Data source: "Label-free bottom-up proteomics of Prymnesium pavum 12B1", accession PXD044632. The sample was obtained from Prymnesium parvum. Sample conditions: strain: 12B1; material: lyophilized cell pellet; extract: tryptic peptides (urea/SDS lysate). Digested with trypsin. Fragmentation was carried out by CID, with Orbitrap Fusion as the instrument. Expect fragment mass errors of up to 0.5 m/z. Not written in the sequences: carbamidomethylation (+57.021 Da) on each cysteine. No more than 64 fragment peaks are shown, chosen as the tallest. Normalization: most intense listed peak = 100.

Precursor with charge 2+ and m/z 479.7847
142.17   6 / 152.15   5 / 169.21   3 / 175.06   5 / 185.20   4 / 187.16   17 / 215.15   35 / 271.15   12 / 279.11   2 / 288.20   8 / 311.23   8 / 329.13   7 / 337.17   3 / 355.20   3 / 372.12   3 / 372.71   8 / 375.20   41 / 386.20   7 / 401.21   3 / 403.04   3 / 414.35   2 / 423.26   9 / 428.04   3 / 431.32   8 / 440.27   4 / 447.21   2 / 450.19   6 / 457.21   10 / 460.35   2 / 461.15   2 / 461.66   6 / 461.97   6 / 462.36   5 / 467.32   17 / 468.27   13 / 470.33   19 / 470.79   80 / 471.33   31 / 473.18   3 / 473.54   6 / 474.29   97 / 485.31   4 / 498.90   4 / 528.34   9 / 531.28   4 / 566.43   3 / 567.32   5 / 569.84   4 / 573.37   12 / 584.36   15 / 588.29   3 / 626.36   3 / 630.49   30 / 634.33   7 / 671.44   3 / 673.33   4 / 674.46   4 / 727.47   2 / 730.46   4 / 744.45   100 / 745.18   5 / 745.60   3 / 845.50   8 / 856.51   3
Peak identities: 175.06 y1 | 288.20 y2 | 375.20 y3 | 474.29 y4 | 573.37 y5 | 630.49 y6 | 744.45 y7 | 372.71 y7++ | 845.50 y8 | 423.26 y8++ | 215.15 b2 | 329.13 b3 | 386.20 b4 | 485.31 b5 | 584.36 b6 | 671.44 b7 | 271.15 y2-NH3 | 727.47 y7-NH3 | 311.23 b3-H2O | 467.32 b5-H2O | 566.43 b6-H2O | 567.32 b6-NH3 | 187.16 a2 | 457.21 y4-NH3 or a5 | 470.79 prec-H2O++
ID: LTNGVVSLR
Conf.: 99%
PTMs: none; Calculated monoisotopic mass: 957.5607 Da; Intensity explained: 72%; Bonds covered: 8 of 8; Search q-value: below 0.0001; Protein: Uncharacterized protein (AB1Y20_021040, A0AB34JIJ0); Position in protein: 193-201; Neutral mass: 957.555 Da; Order not fixed by the main ion series: none